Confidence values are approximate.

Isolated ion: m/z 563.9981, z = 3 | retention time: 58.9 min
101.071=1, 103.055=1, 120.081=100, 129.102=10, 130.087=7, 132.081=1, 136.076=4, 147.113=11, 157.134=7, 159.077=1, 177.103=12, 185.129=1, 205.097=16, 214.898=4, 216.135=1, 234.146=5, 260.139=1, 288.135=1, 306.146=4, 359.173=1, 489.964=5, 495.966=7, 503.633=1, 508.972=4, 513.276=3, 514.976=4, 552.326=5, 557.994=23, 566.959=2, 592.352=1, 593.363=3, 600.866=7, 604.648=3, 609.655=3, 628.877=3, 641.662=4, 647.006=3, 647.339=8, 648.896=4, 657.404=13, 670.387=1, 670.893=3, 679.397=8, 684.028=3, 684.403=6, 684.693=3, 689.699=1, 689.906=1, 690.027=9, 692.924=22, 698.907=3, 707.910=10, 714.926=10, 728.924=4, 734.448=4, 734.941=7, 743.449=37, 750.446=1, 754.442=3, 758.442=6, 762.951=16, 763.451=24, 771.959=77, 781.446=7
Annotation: 147.113 (y1+), 234.146 (y2+), 600.866 (y10++), 657.404 (y11++), 692.924 (y12++), 743.449 (y13++), 495.966 (y13+++), 771.959 (y14++), 514.976 (y14+++), 205.097 (b2+), 306.146 (b3+), 679.397 (b12++), 728.924 (b13++), 129.102 (y1-H2O+), 130.087 (y1-NH3+), 216.135 (y2-H2O+), 592.352 (y10-NH3++), 648.896 (y11-NH3++), 734.448 (y13-H2O++), 734.941 (y13-NH3++), 762.951 (y14-H2O++), 763.451 (y14-NH3++), 288.135 (b3-H2O+), 359.173 (b4-H2O+), 670.387 (b12-H2O++), 177.103 (a2+), 557.994 (precursor-H2O+++), 157.134 (internal-AL-CO), 159.077 (internal-GT), 185.129 (internal-AL), 101.071 (imm Q), 120.081 (imm F)
Likeliest peptide: FGTALSNRIRLQVSK (99%)
Modifications: none | Molecular formula: C74H128N24O21 | Precursor mass error: +2.3 ppm | Intensity explained: 78% | Protein match: Neurofascin (Nfasc, Q810U3) | Taxon: Mus musculus | Stretches of unproven order: S6-Q12

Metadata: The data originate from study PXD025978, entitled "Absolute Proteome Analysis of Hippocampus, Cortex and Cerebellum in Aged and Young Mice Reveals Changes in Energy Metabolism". Material from Mus musculus was analysed. Conditions of this sample: strain: C57BL/10J; extract: SDS lysate, MED FASP LysC and trypsin digest. Proteolysis: trypsin. MS instrument: Q Exactive HF | fragmentation: HCD.